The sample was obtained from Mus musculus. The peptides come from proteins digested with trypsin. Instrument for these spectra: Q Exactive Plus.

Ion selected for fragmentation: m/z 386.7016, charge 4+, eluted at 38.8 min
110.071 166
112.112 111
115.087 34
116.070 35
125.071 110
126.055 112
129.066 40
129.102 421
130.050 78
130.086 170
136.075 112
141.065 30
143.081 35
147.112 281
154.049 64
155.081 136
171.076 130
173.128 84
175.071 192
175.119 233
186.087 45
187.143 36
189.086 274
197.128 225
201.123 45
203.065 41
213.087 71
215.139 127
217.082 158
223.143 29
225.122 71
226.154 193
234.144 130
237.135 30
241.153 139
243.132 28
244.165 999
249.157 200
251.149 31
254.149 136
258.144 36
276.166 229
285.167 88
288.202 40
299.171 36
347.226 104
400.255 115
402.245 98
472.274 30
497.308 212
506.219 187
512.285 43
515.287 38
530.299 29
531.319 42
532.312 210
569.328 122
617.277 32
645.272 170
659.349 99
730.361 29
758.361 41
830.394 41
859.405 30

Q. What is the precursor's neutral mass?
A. Computed: 1542.777 Da. Method: (m/z − 1.00728) × 4.

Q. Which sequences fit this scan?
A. SEGPHHITSTPGVPK - 99%

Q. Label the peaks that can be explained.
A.
y1: 147.112
y2: 244.165
y4: 400.255
y5: 497.308
y5++: 249.157
b2: 217.082
b6: 645.272
b7: 758.361
b8: 859.405
y1-H2O: 129.102
y1-NH3: 130.086
y2-H2O: 226.154
a2: 189.086
a6: 617.277
a7: 730.361
PGV internal: 254.149
imm H: 110.071

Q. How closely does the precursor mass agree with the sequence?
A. The expected m/z is 386.7020, making the error -1.1 ppm.

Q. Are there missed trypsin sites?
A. No.